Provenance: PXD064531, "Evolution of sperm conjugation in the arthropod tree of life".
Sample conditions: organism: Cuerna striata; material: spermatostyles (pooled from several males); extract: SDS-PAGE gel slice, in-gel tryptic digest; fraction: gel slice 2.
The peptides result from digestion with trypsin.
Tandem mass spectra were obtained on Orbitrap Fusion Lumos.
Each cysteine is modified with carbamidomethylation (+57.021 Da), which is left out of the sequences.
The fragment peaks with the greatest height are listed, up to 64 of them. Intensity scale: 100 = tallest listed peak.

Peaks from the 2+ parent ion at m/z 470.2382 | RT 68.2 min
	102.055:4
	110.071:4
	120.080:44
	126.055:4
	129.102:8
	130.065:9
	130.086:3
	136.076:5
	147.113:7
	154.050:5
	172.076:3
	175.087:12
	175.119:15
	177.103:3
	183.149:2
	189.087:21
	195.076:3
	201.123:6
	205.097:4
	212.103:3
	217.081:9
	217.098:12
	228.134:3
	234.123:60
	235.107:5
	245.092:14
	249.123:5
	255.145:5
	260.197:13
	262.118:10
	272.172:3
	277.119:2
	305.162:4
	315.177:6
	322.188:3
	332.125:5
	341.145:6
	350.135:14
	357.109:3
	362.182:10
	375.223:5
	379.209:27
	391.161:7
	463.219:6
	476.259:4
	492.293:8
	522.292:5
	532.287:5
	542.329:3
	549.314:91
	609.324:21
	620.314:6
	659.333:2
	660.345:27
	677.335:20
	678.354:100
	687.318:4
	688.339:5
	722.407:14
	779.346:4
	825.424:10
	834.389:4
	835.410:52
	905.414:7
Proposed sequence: NFEGIGFR
Assignment confidence: 99%
Competing matches: nothing close
PTMs: none
Molecular formula: C43H62N12O12
Calculated monoisotopic mass: 938.4610 Da
Precursor error: +0.9 ppm
Matched intensity: 58%
Backbone bonds with an ion: 7 of 7
Precursor neutral mass: 938.462 Da
Order not fixed by the main ion series: none
Assigned peaks: 678.354 is y6, 549.314 is y5, 234.123 is a2, 120.080 is immonium F, 379.209 is y3, 660.345 is y6-H2O, 175.119 is y1, 245.092 is b2-NH3, 825.424 is y7, 362.182 is y3-NH3, 262.118 is b2, 492.293 is y4, 391.161 is b3, 249.123 is int(FE-CO), 532.287 is y5-NH3, 205.097 is int(GF), 102.055 is immonium E, 305.162 is y2-NH3, 177.103 is int(GF-CO), 322.188 is y2, 228.134 is int(GIG), 277.119 is int(FE)